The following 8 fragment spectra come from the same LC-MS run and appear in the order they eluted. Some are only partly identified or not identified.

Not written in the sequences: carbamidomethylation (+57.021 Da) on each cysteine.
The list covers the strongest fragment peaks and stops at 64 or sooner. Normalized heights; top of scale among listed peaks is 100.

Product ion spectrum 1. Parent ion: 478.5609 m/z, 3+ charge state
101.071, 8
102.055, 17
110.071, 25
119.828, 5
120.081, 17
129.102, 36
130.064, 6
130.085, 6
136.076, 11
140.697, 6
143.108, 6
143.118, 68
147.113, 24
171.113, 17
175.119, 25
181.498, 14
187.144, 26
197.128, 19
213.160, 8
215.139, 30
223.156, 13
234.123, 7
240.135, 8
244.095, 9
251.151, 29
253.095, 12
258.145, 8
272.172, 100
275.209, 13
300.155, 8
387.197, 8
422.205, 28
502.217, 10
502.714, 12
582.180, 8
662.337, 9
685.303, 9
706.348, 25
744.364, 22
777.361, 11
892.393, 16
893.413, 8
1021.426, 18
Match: GLELEDDEEEKK (very strong, 99%)
Fragment ions:
147.113  y1
275.209  y2
662.337  y5
777.361  y6
892.393  y7
1021.426  y8
171.113  b2
300.155  b3
129.102  y1-H2O
130.085  y1-NH3
258.145  y4-H2O²⁺
502.217  y8-H2O²⁺
143.118  a2
102.055  E immonium
502.714  y8-H2O²⁺ M+1

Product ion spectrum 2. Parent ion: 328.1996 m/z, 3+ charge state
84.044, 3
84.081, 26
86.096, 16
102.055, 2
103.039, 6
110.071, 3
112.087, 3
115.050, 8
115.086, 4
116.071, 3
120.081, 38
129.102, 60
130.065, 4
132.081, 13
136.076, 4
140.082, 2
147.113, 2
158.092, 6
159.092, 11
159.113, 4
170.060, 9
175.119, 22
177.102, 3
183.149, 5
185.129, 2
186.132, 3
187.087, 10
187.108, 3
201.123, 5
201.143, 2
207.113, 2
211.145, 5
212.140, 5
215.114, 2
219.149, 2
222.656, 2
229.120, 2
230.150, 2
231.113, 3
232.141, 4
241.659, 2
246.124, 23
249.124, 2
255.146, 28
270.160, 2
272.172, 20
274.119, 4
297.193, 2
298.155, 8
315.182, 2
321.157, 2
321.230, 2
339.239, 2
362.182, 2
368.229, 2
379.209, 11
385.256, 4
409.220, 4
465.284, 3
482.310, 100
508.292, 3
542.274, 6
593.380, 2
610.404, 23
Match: VSWKPLPR (very strong, 99%)
Fragment ions:
175.119  y1
272.172  y2
385.256  y3
482.310  y4
241.659  y4²⁺
610.404  y5
187.108  b2
158.092  y1-NH3
255.146  y2-NH3
368.229  y3-NH3
465.284  y4-NH3
593.380  y5-NH3
297.193  y5-NH3²⁺
159.113  a2
183.149  internal PL-CO
211.145  internal PL
246.124  internal SW-CO
274.119  internal SW
315.182  internal WK
339.239  internal KPL
84.081  K-NH3 immonium
86.096  L/I immonium
112.087  R-NH3 immonium
159.092  W immonium

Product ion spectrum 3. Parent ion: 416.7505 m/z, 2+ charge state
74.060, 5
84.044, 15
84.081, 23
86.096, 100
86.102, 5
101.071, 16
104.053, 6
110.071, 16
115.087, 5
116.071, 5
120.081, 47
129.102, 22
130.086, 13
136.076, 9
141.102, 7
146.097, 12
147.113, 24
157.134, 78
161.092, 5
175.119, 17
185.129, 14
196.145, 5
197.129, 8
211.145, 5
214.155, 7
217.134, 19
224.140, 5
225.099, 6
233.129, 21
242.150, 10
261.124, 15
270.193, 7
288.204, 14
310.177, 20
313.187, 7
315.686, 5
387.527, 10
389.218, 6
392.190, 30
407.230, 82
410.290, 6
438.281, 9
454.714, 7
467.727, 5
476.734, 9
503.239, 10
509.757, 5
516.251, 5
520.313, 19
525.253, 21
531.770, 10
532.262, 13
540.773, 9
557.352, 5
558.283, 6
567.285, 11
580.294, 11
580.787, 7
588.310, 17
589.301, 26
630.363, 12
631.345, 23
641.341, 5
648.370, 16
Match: ALQLPYK (very strong, 99%)
Fragment ions:
147.113  y1
310.177  y2
407.230  y3
520.313  y4
648.370  y5
185.129  b2
313.187  b3
129.102  y1-H2O
130.086  y1-NH3
389.218  y3-H2O
631.345  y5-NH3
157.134  a2
211.145  internal LP
214.155  internal LQ-CO
233.129  internal PY-CO
242.150  internal LQ
261.124  internal PY
84.044  Q-NH3 immonium
84.081  K-NH3 immonium
86.096  L/I immonium
101.071  Q immonium
136.076  Y immonium

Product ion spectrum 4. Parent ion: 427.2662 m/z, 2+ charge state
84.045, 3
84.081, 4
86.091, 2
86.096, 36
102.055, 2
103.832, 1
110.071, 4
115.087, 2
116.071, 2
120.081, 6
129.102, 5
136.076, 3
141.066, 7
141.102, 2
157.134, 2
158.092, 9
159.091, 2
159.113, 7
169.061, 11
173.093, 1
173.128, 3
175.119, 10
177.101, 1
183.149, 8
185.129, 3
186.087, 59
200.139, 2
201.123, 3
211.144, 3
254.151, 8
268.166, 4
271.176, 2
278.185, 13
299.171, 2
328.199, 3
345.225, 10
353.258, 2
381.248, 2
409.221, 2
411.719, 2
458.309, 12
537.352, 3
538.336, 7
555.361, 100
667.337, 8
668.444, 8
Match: ANIPIGLR (very strong, 99%)
Fragment ions:
175.119  y1
345.225  y3
458.309  y4
555.361  y5
278.185  y5²⁺
668.444  y6
186.087  b2
299.171  b3
328.199  y3-NH3
538.336  y5-NH3
169.061  b2-NH3
158.092  a2
271.176  a3
183.149  internal IP-CO
211.144  internal IP
268.166  internal PIG
381.248  internal IPIG
86.096  L/I immonium

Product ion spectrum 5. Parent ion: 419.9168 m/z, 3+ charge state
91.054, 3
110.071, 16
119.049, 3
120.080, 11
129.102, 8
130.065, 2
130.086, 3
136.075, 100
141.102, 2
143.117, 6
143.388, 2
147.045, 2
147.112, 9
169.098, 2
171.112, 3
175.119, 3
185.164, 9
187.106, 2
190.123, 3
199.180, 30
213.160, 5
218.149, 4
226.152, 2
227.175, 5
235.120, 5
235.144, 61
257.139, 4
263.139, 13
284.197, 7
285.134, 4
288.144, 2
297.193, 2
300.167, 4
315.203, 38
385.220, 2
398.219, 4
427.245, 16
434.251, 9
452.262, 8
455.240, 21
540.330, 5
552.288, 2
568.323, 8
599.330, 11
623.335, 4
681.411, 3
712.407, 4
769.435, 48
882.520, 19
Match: YVLLGLFHPAK (very strong, 99%)
Fragment ions:
147.112  y1
218.149  y2
315.203  y3
452.262  y4
599.330  y5
300.167  y5²⁺
712.407  y6
769.435  y7
385.220  y7²⁺
882.520  y8
263.139  b2
129.102  y1-H2O
130.086  y1-NH3
297.193  y3-H2O
434.251  y4-H2O
235.144  a2
141.102  internal PA-CO
143.117  internal LG-CO
169.098  internal PA
171.112  internal LG
185.164  internal VL-CO
199.180  internal LL-CO
213.160  internal VL
227.175  internal LL
235.120  internal HP
257.139  internal FH-CO
284.197  internal LLG
285.134  internal FH
398.219  internal LFH
455.240  internal GLFH
110.071  H immonium
120.080  F immonium
136.075  Y immonium

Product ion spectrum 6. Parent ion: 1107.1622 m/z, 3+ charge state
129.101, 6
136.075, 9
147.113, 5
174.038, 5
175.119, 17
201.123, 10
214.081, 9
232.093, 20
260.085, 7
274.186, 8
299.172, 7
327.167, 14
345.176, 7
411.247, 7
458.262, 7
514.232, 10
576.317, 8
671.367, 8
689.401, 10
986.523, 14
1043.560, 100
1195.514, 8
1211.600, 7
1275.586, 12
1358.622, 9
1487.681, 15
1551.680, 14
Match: SGSLLSGDLTPSSSDNSVEFYM(ox)DQDM(ox)IHVR (weak, 60%)
Fragment ions:
175.119  y1
274.186  y2
411.247  y3
671.367  y5
232.093  b3
345.176  b4
458.262  b5
1275.586  y10-CH4SO
214.081  b3-H2O
327.167  b4-H2O
136.075  Y immonium

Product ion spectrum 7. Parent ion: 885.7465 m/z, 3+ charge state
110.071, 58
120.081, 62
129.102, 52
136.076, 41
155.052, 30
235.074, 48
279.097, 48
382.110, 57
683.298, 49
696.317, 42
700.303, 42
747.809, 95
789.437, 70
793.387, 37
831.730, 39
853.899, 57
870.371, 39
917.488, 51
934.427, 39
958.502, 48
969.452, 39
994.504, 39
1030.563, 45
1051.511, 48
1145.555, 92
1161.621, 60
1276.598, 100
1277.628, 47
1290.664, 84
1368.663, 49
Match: YDFENKDSASAHEMLQALEELSK (strong, 90%)
Fragment ions:
789.437  y7
917.488  y8
1030.563  y9
1161.621  y10
1290.664  y11
793.387  y14²⁺
279.097  b2
683.298  b12²⁺
747.809  b13²⁺
129.102  y1-H2O
110.071  H immonium
120.081  F immonium
136.076  Y immonium

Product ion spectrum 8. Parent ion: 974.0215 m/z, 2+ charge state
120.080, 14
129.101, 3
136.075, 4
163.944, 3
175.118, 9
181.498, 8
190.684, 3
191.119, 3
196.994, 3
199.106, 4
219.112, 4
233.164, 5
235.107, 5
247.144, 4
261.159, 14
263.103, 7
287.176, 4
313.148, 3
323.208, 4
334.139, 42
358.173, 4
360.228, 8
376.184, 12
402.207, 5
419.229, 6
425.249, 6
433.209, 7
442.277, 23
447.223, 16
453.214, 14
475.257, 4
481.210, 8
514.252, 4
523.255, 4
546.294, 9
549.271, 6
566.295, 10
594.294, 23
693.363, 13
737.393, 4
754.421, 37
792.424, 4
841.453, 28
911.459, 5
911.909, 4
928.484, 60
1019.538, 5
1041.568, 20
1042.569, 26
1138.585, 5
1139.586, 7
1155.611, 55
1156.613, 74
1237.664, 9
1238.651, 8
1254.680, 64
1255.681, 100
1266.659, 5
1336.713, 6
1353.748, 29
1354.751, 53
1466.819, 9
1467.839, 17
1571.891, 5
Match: FADFLVVNLSSPNTPGLR (very strong, 99%)
Fragment ions:
175.118  y1
442.277  y4
754.421  y7
841.453  y8
928.484  y9
1041.568  y10
1155.611  y11
1254.680  y12
1353.748  y13
1466.819  y14
219.112  b2
334.139  b3
481.210  b4
594.294  b5
693.363  b6
792.424  b7
425.249  y4-NH3
737.393  y7-NH3
911.459  y9-NH3
1138.585  y11-NH3
1237.664  y12-NH3
1336.713  y13-NH3
191.119  a2
453.214  a4
566.295  a5
199.106  internal TP
233.164  internal FL-CO
235.107  internal DF-CO
261.159  internal FL
263.103  internal DF
313.148  internal PNT
360.228  internal FLV
376.184  internal DFL
447.223  internal ADFL
475.257  internal DFLV
120.080  F immonium
1042.569  y10 M+1
1156.613  y11 M+1

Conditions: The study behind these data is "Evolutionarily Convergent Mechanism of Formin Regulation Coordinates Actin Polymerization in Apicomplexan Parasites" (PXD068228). Species sampled: Toxoplasma gondii ME49. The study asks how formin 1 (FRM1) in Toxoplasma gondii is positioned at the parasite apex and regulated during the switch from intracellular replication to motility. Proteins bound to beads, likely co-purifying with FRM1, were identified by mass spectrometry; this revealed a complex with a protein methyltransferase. Conditions of this sample: strain: ME49; extract: in-gel tryptic digest. The proteins had been digested by trypsin. Acquisition instrument: Orbitrap Eclipse.